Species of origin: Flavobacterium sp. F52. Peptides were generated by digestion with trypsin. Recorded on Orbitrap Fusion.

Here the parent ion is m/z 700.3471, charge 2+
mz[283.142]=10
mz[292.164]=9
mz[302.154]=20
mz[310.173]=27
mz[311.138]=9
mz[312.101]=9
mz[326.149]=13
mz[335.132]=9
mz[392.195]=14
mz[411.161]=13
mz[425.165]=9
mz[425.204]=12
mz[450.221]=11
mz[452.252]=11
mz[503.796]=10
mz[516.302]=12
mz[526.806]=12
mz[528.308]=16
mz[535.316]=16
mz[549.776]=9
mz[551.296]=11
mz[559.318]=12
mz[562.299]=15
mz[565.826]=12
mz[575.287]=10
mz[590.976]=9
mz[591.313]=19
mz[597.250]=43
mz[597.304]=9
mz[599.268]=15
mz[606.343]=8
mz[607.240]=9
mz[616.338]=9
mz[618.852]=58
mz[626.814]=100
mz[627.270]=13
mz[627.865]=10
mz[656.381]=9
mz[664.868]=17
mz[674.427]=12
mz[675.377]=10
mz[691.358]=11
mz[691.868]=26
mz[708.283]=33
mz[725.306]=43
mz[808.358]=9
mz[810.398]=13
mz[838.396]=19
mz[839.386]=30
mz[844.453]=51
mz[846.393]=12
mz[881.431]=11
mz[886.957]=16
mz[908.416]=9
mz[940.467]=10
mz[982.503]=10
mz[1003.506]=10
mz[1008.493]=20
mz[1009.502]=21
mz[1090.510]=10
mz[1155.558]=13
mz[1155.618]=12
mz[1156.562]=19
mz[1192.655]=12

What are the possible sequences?
FPFGLIQGDDYK
Match confidence: very high

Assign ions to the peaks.
y(11)^2+ (626.814), y(6) (725.306), y(5) (597.250), y(6)-NH3 (708.283), y(2) (310.173), y(9) isotope (1009.502), y(9) (1008.493), y(7) (838.396), b(5) (562.299), b(3) (392.195), y(10) (1155.558), y(3) (425.204), b(6) (675.377), b(10) (1090.510), y(2)-H2O (292.164)

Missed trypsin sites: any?
It has none.

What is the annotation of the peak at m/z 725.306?
m/z 725.306 = y(6); the last 6 residues (QGDDYK), charge 1+.

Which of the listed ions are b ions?
b3, b5, b6 and b10.

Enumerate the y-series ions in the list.
y2, y3, y5, y6, y7, y9, y10 and y11.